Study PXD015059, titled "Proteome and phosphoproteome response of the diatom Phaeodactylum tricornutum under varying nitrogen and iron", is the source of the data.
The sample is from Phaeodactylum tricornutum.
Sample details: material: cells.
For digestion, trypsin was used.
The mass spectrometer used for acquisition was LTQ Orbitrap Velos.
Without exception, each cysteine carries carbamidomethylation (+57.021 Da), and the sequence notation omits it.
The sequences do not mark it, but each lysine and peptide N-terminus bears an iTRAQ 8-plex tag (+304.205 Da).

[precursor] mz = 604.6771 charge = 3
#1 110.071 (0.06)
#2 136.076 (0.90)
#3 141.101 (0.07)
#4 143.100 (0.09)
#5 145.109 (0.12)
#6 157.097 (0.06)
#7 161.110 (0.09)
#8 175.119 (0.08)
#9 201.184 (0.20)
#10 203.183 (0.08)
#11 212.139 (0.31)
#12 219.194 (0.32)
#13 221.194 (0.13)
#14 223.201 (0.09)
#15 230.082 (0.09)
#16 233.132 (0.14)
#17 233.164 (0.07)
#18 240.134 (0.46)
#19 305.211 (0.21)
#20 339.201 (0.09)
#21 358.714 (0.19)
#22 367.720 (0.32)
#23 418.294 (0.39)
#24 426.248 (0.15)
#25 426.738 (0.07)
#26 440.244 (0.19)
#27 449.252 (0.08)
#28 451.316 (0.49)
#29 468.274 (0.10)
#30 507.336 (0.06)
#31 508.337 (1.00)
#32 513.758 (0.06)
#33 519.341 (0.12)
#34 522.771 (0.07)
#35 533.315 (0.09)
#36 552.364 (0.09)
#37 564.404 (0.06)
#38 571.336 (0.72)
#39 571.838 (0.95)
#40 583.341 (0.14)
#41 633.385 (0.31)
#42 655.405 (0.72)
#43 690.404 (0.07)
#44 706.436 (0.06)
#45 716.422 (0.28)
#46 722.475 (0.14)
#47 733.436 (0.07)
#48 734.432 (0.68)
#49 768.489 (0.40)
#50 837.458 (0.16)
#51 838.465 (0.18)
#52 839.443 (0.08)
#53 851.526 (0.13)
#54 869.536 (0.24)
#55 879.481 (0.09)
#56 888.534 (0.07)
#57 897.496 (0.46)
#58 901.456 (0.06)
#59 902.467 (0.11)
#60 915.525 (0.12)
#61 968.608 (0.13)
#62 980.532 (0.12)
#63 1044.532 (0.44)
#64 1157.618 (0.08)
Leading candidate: ITNTYM(+15.99)LFGK (99%)
Chemical formula: C69[13C]14H134N18[15N]2O22S | Theoretical neutral mass: 1811.0113 Da | Error: -1.0 ppm | Share of listed intensity explained: 50% | Species: Phaeodactylum tricornutum | Precursor neutral mass: 1811.009 Da | Stretches of unproven order: none
Fragment assignments: 451.316 = y1; 508.337 = y2; 655.405 = y3; 768.489 = y4; 915.525 = y5; 418.294 = b1; 519.341 = b2; 633.385 = b3; 734.432 = b4; 897.496 = b5; 1044.532 = b6; 1157.618 = b7; 851.526 = y5-CH4SO; 716.422 = b4-H2O; 879.481 = b5-H2O; 980.532 = b6-CH4SO; 706.436 = a4; 583.341 = precursor-CH4SO^3+; 136.076 = imm Y; 305.211 = whole tag